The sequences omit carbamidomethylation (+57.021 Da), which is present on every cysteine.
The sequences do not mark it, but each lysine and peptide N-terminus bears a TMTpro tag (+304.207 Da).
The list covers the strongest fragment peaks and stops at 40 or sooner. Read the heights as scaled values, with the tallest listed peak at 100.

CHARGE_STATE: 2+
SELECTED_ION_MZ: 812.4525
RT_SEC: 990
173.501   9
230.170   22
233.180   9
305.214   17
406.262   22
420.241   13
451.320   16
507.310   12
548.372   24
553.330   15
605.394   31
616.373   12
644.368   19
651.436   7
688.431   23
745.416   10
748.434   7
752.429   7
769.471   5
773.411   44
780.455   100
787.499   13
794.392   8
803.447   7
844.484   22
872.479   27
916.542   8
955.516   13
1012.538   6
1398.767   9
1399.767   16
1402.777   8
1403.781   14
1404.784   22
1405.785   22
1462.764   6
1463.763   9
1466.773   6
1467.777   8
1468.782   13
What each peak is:
| m/z | ion |
|---|---|
| 305.214 | whole tag |
| 420.241 | b1+ |
| 451.320 | y1+ |
| 651.436 | y3+ |
| 803.447 | p-H2O++ |
Call: DNSNTHSLK [fairly high]
Modifications: only the fixed ones
Molecular formula: C56[13C]14H116N16[15N]4O23
Monoisotopic mass: 1622.8873 Da
Precursor mass error: +1.9 ppm
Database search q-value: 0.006
Neutral mass: 1622.890 Da
Residues whose order the peaks leave open: N2-H6, S7-L8

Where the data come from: Sample source (organism): Rattus norvegicus. The sample: material: whole brain. Proteins were digested with trypsin. Instrument = Orbitrap Fusion; fragmentation = HCD.